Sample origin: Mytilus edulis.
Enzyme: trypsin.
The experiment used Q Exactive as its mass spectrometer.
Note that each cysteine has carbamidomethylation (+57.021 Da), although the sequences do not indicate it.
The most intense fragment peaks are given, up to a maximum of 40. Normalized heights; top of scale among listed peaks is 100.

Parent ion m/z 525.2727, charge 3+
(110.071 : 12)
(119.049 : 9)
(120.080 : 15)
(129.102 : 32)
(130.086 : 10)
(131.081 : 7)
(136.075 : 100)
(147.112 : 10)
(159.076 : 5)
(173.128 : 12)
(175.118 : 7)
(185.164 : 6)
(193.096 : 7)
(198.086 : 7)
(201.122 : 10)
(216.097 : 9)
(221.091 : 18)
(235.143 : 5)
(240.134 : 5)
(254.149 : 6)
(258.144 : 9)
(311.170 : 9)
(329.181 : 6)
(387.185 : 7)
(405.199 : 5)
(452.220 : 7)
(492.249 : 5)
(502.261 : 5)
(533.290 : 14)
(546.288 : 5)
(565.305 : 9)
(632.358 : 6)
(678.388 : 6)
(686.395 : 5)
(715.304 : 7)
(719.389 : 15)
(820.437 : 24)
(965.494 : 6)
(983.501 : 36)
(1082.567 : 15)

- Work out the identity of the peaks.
  147.112 [y1 +K] | 405.199 [y3 +EE] | 533.290 [y4 +K] | 632.358 [y5 +V] | 719.389 [y6 +S] | 820.437 [y7 +T] | 983.501 [y8 +Y] | 1082.567 [y9 +V] | 221.091 [b2 +YG] | 129.102 [y1-H2O] | 130.086 [y1-NH3] | 258.144 [y2-H2O] | 387.185 [y3-H2O] | 965.494 [y8-H2O] | 193.096 [a2] | 131.081 [internal AS-CO] | 159.076 [internal AS] | 173.128 [internal SL-CO] | 198.086 [internal GAS-H2O] | 201.122 [internal SL] | 216.097 [internal GAS] | 329.181 [internal GASL] | 136.075 [immonium Y]

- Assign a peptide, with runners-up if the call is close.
  1) YGASLVYTSVKEEK, probability 0.99

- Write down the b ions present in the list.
  b2.